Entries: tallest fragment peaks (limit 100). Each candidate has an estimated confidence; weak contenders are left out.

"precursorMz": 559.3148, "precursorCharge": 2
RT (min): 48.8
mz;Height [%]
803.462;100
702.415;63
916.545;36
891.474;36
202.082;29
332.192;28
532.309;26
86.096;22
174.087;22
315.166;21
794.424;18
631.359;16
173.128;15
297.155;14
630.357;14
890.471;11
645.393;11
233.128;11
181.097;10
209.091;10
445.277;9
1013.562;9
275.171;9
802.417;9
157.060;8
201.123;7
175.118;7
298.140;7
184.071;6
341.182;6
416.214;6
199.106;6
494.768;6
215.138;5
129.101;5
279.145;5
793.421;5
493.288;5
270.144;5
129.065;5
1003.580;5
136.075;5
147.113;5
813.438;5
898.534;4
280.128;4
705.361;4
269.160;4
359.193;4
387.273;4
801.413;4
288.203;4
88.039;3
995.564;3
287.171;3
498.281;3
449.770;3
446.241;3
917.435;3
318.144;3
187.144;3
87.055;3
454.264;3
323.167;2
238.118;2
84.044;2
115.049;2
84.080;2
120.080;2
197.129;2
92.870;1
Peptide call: NSLTGLSIGGAK (confident, 99%)
Modifications: none
Elemental formula: C47H84N14O17
Precursor mass error: +1.0 ppm
Cleavages seen: 10 of 11
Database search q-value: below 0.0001
Protein: glutamate dehydrogenase (NADP(+)) (TGME49_293180, A0A125YZM4)
Position in protein: 242-253
Neutral mass: 1116.615 Da
Peaks accounted for:
ion	m/z
K-NH3 immonium	84.080
L/I immonium	86.096
a1	87.055
internal-GG	115.049
internal-GA	129.065
y1-H2O	129.101
y1	147.113
a2	174.087
b2-H2O	184.071
internal-LT-CO	187.144
internal-LT-H2O	197.129
y2-NH3	201.123
b2	202.082
internal-LT	215.138
y3	275.171
a3	287.171
b3-H2O	297.155
b3-NH3	298.140
b3	315.166
y4	332.192
internal-SLTG	359.193
b4	416.214
y5	445.277
y10-H2O 2+	449.770
y11-H2O 2+	493.288
y6	532.309
y7	645.393
y8	702.415
y9	803.462
y10-H2O	898.534
y10	916.545
y11	1003.580

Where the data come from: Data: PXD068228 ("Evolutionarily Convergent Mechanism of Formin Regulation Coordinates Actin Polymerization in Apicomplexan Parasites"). This one is from Toxoplasma gondii ME49. The sample: strain: ME49; extract: in-gel tryptic digest. The digest was prepared with trypsin. Measured on Orbitrap Eclipse.